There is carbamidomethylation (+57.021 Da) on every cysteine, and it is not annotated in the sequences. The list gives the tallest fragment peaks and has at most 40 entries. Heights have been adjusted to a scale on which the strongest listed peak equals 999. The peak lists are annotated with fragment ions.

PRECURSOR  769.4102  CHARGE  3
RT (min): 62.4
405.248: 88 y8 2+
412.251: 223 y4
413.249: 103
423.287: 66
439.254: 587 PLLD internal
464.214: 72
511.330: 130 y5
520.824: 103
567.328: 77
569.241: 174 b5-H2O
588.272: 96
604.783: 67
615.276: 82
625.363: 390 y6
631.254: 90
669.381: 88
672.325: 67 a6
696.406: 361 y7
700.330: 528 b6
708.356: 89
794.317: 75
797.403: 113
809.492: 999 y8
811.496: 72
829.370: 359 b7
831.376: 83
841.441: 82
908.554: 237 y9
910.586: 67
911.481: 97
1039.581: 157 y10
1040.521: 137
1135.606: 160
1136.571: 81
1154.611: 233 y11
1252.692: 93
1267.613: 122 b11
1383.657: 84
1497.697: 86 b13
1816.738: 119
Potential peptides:
- NQTENIEPLLDMVIANVPAPK (prob. 0.99)
Molecular formula: C101H168N26O33S; Calculated monoisotopic mass: 2305.1988 Da; Mass error: +4.3 ppm; Bond coverage: 10 of 20; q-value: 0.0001; Protein: Large ribosomal subunit assembly factor BipA (bipA, A0A1M5JGF5); Residues: 177-197

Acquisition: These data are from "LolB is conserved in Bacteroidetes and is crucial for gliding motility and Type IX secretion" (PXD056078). The sample derives from Flavobacterium johnsoniae. Membranes pelleted by ultracentrifugation, inner membrane solubilized with N-lauroylsarcosine; FASP trypsin digestion; nanoElute2 60 min gradient, C18 25 cm column; timsTOF Pro PASEF; PEAKS label-free quantification. Digest: trypsin. Spectra were acquired on timsTOF Pro.